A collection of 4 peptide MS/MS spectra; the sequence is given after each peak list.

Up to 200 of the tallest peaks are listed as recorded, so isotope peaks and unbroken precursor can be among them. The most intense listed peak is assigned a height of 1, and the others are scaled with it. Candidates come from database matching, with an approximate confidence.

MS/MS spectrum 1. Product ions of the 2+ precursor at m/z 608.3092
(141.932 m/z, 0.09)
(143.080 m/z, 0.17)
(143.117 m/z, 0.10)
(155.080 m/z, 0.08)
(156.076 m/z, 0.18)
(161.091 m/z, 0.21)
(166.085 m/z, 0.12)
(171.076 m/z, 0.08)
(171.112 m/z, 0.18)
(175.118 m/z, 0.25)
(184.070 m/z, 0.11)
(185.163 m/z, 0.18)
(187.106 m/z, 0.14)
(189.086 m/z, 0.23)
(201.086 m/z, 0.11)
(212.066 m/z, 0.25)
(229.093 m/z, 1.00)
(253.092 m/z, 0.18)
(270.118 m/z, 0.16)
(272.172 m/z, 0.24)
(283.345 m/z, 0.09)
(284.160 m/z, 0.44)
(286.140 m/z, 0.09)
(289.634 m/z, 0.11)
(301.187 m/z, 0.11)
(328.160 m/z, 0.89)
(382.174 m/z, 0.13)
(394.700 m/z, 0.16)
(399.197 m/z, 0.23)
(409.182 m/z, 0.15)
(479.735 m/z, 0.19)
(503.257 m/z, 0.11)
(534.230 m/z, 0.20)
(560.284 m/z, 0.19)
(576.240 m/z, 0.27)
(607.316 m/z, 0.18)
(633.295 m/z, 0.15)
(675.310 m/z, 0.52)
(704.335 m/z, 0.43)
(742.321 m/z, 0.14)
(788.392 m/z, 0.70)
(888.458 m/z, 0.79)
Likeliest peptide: NNVAIAVTYNH (99%)
Mass error: -0.4 ppm | Matched intensity: 47% | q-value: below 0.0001 | Cleavage: one end was not made by the enzyme
Marked peaks: {"229.093": "b2", "328.160": "b3", "888.458": "y8", "704.335": "y6", "212.066": "b2-NH3", "399.197": "b4", "534.230": "y4", "171.112": "internal VA", "253.092": "y2-NH3", "156.076": "y1", "270.118": "y2", "633.295": "y5", "382.174": "b4-NH3", "143.117": "internal VA-CO"}

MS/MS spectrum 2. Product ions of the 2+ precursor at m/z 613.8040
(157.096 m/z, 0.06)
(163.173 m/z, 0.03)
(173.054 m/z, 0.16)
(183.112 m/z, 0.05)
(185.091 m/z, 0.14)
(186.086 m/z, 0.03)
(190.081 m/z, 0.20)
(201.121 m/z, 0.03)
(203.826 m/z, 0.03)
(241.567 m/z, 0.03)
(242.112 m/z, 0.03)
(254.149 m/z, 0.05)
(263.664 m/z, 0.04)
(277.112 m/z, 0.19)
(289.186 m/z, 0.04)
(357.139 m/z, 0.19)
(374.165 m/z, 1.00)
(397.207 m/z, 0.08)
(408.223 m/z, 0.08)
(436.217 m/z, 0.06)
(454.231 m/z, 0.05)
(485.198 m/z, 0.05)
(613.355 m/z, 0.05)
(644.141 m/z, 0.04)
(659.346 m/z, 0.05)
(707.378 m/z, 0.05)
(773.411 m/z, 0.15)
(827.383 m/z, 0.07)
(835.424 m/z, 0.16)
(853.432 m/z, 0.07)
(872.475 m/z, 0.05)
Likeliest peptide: VTAQGPGLEPSGN (90%)
Mass error: -0.4 ppm | Matched intensity: 77% | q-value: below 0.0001 | Cleavage: one end was not made by the enzyme
Marked peaks: {"374.165": "y4", "190.081": "y2", "277.112": "y3", "357.139": "y4-NH3", "173.054": "y2-NH3", "835.424": "b9-H2O", "185.091": "internal PS", "397.207": "internal PGLE", "827.383": "y9", "853.432": "b9", "157.096": "internal PS-CO", "485.198": "y5-H2O", "254.149": "b3-H2O", "183.112": "b2-H2O", "201.121": "b2", "186.086": "internal QG", "242.112": "internal PSG"}

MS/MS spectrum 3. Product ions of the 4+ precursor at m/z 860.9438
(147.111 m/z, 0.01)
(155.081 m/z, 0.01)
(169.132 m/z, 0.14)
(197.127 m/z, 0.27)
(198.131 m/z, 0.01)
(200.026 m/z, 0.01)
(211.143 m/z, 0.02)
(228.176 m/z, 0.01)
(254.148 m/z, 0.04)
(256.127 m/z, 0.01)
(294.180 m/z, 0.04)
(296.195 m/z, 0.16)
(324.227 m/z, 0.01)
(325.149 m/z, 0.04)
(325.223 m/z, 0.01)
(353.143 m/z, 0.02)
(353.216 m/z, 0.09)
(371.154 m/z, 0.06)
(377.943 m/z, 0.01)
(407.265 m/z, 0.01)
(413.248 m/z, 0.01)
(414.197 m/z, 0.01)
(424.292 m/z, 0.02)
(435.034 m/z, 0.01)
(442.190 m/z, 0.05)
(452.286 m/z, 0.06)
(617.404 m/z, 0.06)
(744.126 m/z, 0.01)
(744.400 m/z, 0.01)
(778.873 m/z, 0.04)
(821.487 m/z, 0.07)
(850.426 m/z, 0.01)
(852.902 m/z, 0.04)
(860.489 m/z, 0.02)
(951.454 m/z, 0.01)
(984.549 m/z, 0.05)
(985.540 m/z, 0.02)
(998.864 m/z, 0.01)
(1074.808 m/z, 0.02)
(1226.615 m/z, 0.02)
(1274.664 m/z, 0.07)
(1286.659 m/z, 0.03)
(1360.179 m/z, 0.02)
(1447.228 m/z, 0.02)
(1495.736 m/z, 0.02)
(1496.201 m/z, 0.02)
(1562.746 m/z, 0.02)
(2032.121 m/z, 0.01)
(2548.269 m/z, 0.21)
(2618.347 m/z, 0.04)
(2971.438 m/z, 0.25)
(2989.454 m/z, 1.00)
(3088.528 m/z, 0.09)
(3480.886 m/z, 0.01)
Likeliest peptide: GVPVVPGTDAPITSLHEAHEFSNTYGFPIIFK (90%)
Mass error: +0.2 ppm | Matched intensity: 84% | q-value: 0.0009 | Cleavage: one end was not made by the enzyme
Marked peaks: {"2989.454": "y27", "197.127": "internal VP", "2971.438": "y27-H2O", "2548.269": "y22", "296.195": "internal VPV", "169.132": "internal VP-CO", "353.216": "b4", "3088.528": "y28", "821.487": "y7", "371.154": "internal PGTD", "452.286": "b5", "617.404": "y5", "984.549": "y8", "442.190": "internal PGTDA", "294.180": "y2", "254.148": "b3", "1286.659": "y11", "424.292": "a5", "211.143": "internal PI", "198.131": "internal VP+i", "850.426": "y14(2+)", "407.265": "y3", "325.223": "a4", "147.111": "y1", "155.081": "internal PG", "324.227": "internal PII", "256.127": "internal PGT"}

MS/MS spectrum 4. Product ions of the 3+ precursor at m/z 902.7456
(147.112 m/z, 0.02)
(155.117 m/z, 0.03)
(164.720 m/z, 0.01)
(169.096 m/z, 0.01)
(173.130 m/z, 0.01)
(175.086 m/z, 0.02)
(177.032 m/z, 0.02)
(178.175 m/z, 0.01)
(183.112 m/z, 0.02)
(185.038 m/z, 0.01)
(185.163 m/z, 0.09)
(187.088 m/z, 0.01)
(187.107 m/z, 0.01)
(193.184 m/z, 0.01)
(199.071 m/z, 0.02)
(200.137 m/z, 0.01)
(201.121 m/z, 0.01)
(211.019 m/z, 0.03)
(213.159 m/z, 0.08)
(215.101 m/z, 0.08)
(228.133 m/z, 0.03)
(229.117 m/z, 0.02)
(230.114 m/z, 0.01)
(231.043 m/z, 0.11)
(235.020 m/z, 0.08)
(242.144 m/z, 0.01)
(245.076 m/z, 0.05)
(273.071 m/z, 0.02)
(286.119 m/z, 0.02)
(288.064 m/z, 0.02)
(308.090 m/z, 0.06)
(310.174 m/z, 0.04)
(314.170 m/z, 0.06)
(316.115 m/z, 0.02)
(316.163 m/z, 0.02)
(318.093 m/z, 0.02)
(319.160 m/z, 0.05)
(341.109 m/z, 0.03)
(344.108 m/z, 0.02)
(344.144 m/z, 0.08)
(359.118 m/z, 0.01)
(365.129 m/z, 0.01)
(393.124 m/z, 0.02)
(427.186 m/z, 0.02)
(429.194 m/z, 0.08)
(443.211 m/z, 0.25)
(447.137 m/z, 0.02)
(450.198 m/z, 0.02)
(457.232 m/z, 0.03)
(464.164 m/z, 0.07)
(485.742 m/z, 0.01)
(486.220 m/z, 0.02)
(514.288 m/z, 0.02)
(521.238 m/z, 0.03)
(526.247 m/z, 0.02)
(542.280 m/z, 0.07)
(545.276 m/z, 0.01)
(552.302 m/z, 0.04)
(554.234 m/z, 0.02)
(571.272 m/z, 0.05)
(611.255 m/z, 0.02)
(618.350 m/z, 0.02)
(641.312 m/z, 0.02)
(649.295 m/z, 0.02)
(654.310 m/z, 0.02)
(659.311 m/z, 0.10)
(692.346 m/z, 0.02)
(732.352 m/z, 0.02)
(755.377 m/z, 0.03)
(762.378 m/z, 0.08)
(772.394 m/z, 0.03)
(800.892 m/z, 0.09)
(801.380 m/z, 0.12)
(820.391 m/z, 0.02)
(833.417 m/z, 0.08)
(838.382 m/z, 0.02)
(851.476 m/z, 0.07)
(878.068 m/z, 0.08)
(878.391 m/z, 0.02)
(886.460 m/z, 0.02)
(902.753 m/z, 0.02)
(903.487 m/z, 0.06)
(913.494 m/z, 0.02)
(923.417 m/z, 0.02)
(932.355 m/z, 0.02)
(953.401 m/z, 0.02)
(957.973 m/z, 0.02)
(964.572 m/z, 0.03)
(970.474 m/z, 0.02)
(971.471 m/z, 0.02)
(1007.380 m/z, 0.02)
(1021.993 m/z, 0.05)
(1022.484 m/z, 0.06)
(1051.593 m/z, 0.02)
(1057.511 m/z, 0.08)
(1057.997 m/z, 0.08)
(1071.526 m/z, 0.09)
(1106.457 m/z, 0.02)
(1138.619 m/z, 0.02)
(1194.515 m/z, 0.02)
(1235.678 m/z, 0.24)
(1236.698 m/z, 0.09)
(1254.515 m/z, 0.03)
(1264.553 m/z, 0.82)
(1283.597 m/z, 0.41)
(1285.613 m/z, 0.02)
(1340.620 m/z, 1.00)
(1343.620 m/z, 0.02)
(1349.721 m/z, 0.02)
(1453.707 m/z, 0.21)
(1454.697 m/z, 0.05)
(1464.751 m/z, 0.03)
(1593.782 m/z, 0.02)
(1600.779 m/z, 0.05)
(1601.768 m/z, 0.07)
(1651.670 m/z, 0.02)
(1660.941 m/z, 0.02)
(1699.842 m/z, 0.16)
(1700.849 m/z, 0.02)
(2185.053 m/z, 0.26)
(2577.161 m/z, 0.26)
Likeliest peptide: C[+305.0682]LAAEDVVFIGPDTHAIQAMGDK (85%)
Mass error: +0.5 ppm | Matched intensity: 42% | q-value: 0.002
Marked peaks: {"1340.620": "y13", "1283.597": "y12", "2185.053": "y21", "443.211": "internal EDVV", "1453.707": "y14", "1699.842": "y16", "800.892": "y15(2+)", "1071.526": "y10", "1057.511": "y20(2+)", "833.417": "y8", "344.144": "internal EDV", "762.378": "y7", "314.170": "internal DVV", "319.160": "y3", "1021.993": "y19(2+)", "1600.779": "y15", "521.238": "y5", "1007.380": "b7", "1700.849": "y16+i", "316.115": "internal AED", "649.295": "y6", "971.471": "y9+i", "970.474": "y9", "147.112": "y1", "450.198": "y4", "485.742": "y9(2+)"}

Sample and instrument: The sample comes from Homo sapiens. Protein cleavage by trypsin. Source instrument: Q Exactive. Fragment peaks have been charge-reduced to 1+ wherever their charge could be determined.